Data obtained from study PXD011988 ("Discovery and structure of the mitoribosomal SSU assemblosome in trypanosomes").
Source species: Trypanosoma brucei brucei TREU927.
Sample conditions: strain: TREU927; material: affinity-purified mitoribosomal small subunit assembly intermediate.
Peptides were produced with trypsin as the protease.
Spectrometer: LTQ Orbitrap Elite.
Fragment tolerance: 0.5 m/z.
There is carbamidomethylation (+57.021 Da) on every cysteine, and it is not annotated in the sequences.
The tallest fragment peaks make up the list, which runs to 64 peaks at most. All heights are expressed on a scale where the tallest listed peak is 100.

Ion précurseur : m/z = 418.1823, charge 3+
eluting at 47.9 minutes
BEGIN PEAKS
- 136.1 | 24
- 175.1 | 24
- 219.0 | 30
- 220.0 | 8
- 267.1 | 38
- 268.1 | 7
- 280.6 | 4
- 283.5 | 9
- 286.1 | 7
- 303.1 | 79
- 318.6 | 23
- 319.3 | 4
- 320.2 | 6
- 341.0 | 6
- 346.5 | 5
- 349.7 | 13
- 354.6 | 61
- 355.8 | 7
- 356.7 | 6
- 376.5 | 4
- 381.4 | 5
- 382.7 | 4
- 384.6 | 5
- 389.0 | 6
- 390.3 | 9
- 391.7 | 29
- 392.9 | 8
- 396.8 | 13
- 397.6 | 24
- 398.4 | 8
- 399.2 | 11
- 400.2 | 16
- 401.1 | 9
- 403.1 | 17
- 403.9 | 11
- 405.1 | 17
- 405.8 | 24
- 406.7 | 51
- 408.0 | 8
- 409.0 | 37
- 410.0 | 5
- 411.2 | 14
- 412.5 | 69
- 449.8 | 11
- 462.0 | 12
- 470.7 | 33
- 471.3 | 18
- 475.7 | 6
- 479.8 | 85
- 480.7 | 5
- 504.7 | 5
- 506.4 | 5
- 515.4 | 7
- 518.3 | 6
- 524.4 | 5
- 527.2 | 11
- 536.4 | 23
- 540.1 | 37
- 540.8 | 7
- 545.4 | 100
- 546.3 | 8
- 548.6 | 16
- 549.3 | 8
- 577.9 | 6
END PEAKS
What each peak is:
175.1	y1 +R
303.1	y2 +Q
349.7	y5(2+) +D(ca)EL
406.7	y6(2+) +I
479.8	y7(2+) +F
354.6	b5(2+)
540.1	b8(2+) +ELQ
399.2	y3-17
267.1	a2
545.4	y8(2+) or y4
412.5	prec-18(3+)
136.1	Y immonium
What it could be: {"YMFIDELQR, carrying a calcium ion in place of two protons (+37.947 Da) at an undetermined site": "very likely"}
Taxon: Trypanosoma brucei
Neutral mass: 1251.525 Da